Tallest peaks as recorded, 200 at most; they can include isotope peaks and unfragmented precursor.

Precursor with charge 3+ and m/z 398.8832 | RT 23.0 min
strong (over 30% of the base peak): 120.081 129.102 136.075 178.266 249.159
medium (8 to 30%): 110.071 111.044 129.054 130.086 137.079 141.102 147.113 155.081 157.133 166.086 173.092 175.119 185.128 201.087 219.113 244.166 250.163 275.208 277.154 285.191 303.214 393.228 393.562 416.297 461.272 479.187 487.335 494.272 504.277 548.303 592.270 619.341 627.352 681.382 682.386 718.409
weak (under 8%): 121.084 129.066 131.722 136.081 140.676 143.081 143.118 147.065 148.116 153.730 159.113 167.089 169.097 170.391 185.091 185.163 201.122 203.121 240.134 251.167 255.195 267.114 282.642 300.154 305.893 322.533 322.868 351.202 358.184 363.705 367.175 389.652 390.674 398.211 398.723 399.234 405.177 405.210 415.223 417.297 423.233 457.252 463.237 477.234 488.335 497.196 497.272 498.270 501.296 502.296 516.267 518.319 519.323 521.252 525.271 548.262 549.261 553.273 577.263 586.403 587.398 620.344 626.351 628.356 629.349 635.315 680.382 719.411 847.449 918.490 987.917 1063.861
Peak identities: y1 +K (147.113); y2 +K (275.208); y4 +GE (461.272); y5 +S (548.303); y6 +A (619.341); y7 +V (718.409); y8 +E (847.449); y9 +A (918.490); b2 +YL (277.154); b4 +AE (477.234); y1-H2O (129.102); y1-NH3 (130.086); y8-H2O++ (415.223); a2 (249.159); AEV internal (300.154); immonium Y (136.075); immonium Y 13C (137.079); a2 13C (250.163); a2 13C2 (251.167); y6 13C (620.344); y7 13C (719.411)
Call: YLAEVASGEKK (99%)
Molecular formula: C53H87N13O18; Theoretical neutral mass: 1193.6292 Da; Precursor mass error: -1.2 ppm; Share of listed intensity explained: 33%; Cleavages seen: 8 of 10; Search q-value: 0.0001; Protein: Tyrosine 3-monooxygenase/tryptophan 5-monooxygenase activation protein eta (YWHAH, A9CB38); Measured neutral mass: 1193.628 Da; Order taken from the database: Y1-L2, G8-E9

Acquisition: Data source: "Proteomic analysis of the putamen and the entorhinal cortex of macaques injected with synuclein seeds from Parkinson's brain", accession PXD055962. Experimental condition: organism: Papio (baboon). The digestion used trypsin. The instrument was Orbitrap Fusion Lumos, and the fragmentation method was HCD.